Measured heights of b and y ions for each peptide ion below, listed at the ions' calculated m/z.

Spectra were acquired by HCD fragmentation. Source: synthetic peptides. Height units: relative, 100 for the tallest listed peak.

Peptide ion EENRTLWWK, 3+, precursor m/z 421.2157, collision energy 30
147.113	43	y1
260.139	3	y3(2+)
333.192	91	y2
445.256	14	y6(2+)
502.277	39	y7(2+)
519.271	100	y3
566.799	14	y8(2+)
632.355	15	y4
733.403	3	y5

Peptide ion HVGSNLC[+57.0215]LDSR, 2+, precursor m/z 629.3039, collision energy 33
175.119	3	y1
237.135	57	b2
262.151	53	y2
294.156	2	b3
377.178	2	y3
381.188	1	b4
382.192	1	y6(2+)
490.262	2	y4
495.231	2	b5
560.774	1	y10(2+)
608.315	3	b6
650.293	6	y5
763.377	3	y6
768.346	1	b7
877.420	4	y7
881.430	1	b8
964.452	5	y8
996.457	13	b9
1021.473	100	y9
1083.489	1	b10
1120.542	27	y10

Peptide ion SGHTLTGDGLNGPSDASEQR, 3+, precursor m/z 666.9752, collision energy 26
175.119	9	y1
282.120	8	b3
303.178	18	y2
383.167	9	b4
385.177	3	b8(2+)
413.688	14	b9(2+)
432.220	16	y3
445.204	100	y8(2+)
470.230	9	b10(2+)
473.715	52	y9(2+)
496.251	17	b5
519.252	57	y4
527.252	8	b11(2+)
530.736	26	y10(2+)
555.762	34	b12(2+)
590.289	50	y5
597.299	11	b6
604.289	3	b13(2+)
647.805	3	b14(2+)
654.321	5	b7
705.316	48	y6
705.318	48	b15(2+)
752.337	4	y15(2+)
769.348	17	b8
792.348	35	y7
826.369	64	b9
889.401	75	y8
939.453	49	b10
946.422	50	y9
1053.496	27	b11
1060.465	33	y10
1110.517	23	b12

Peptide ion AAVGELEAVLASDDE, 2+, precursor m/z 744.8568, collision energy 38
143.081	18	b2
148.060	96	y1
242.150	23	b3
263.087	100	y2
299.171	9	b4
378.114	15	y3
428.214	17	b5
465.146	17	y4
536.183	14	y5
541.298	15	b6
649.268	7	y6
670.341	23	b7
741.378	36	b8
840.446	12	b9

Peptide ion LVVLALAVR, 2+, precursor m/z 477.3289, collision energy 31
175.119	6	y1
213.160	54	b2
274.187	2	y2
312.228	12	b3
345.224	6	y3
425.312	1	b4
458.309	15	y4
496.349	1	b5
529.346	48	y5
642.430	52	y6
741.498	100	y7
840.567	7	y8

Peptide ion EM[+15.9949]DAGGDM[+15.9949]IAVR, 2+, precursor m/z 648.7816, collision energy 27
175.119	22	y1
274.187	14	y2
277.085	12	b2
345.224	28	y3
389.200	1	y7(2+)
392.112	6	b3
417.711	5	y8(2+)
453.229	5	y9(2+)
458.309	9	y4
463.149	5	b4
510.743	3	y10(2+)
520.171	1	b5
584.260	3	y11(2+)
605.344	11	y5
720.371	10	y6
777.392	29	y7
834.414	100	y8
839.255	1	b8
905.451	22	y9
952.339	1	b9
1020.478	46	y10

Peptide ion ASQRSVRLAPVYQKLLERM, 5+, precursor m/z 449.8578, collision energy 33
150.058	2	y1
159.076	1	b2
222.122	2	b4(2+)
300.179	2	b8(3+)
306.159	5	y2
323.858	4	b9(3+)
356.209	1	b10(3+)
393.222	14	b7(2+)
395.236	5	y6(2+)
426.241	1	y10(3+)
435.202	11	y3
449.764	22	b8(2+)
459.265	2	y7(2+)
485.283	100	b9(2+)
540.797	13	y8(2+)
548.286	24	y4
583.344	13	b11(2+)
590.331	2	y9(2+)
661.370	34	y5
664.875	2	b12(2+)
728.905	2	b13(2+)
789.465	22	y6
917.524	3	y7
1080.587	1	y8

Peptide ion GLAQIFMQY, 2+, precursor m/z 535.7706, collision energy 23
182.081	100	y1
242.150	18	b3
310.140	27	y2
370.208	18	b4
441.180	16	y3
483.293	33	b5
588.249	21	y4
630.361	14	b6
701.333	21	y5
761.401	21	b7
889.460	32	b8

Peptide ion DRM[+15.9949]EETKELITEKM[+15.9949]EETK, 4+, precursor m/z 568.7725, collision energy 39
147.113	100	y1
248.160	43	y2
272.135	7	b2
377.203	9	y3
391.192	7	y6(2+)
419.171	8	b3
506.237	24	y8(2+)
506.246	24	y4
518.224	33	b8(2+)
548.213	14	b4
562.779	10	y9(2+)
574.766	20	b9(2+)
653.281	16	y5
677.256	24	b5
778.304	18	b6

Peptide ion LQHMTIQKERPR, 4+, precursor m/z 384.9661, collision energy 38
175.119	33	y1
190.108	1	b3(2+)
214.640	10	y3(2+)
242.150	12	b2
272.172	53	y2
279.161	5	y4(2+)
306.152	1	b5(2+)
343.205	28	y8(3+)
343.209	28	y5(2+)
379.209	29	b3
407.238	49	y6(2+)
428.273	18	y3
432.572	12	y10(3+)
463.780	42	y7(2+)
510.249	3	b4
514.304	77	y8(2+)
557.315	13	y4
579.824	100	y9(2+)
611.297	4	b5
648.354	6	y10(2+)
685.410	14	y5
813.469	12	y6
926.553	4	y7
1027.601	2	y8

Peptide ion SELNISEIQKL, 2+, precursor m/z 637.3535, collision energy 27
132.102	2	y1
217.082	100	b2
260.197	42	y2
330.166	28	b3
359.211	1	y6(2+)
388.255	16	y3
415.753	1	y7(2+)
444.209	38	b4
472.774	1	y8(2+)
501.340	15	y4
529.316	23	y9(2+)
557.293	33	b5
571.806	4	b10(2+)
593.838	1	y10(2+)
630.382	14	y5
644.325	3	b6
717.414	90	y6
773.368	5	b7
830.498	32	y7
886.452	5	b8
944.541	50	y8
1014.510	5	b9
1057.625	31	y9
1142.605	1	b10

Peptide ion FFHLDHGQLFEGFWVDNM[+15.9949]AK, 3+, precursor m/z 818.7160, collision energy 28
147.113	6	y1
218.150	4	y2
295.144	5	b2
365.185	4	y3
432.203	22	b3
440.205	16	y7(2+)
479.228	23	y4
491.730	100	b8(2+)
513.739	10	y8(2+)
548.272	99	b9(2+)
594.255	63	y5
621.806	49	b10(2+)
686.328	62	b11(2+)
693.324	86	y6
714.838	89	b12(2+)
788.373	40	b13(2+)
797.373	17	b6
854.394	6	b7
879.403	98	y7
881.412	23	b14(2+)
930.946	5	b15(2+)
982.453	29	b8
1011.973	5	y17(2+)
1026.471	22	y8
1080.502	13	y18(2+)
1083.493	62	y9
1095.537	35	b9
1212.535	29	y10
1242.605	11	b10
1359.604	17	y11
1371.648	6	b11
1428.670	12	b12
1575.738	5	b13

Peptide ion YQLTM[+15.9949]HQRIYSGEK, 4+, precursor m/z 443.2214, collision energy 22
147.113	6	y1
292.129	16	b2
333.177	1	y3
373.196	1	y9(3+)
395.681	1	b6(2+)
405.213	1	b3
420.209	3	y4
422.208	3	y10(3+)
426.732	3	y7(2+)
455.891	13	y11(3+)
479.903	1	b11(3+)
490.762	7	y8(2+)
493.586	100	y12(3+)
536.272	21	y13(3+)
541.924	2	b13(3+)
559.291	7	y9(2+)
632.809	5	y10(2+)
675.835	2	b10(2+)
683.333	6	y11(2+)
739.875	1	y12(2+)
747.862	1	b12(2+)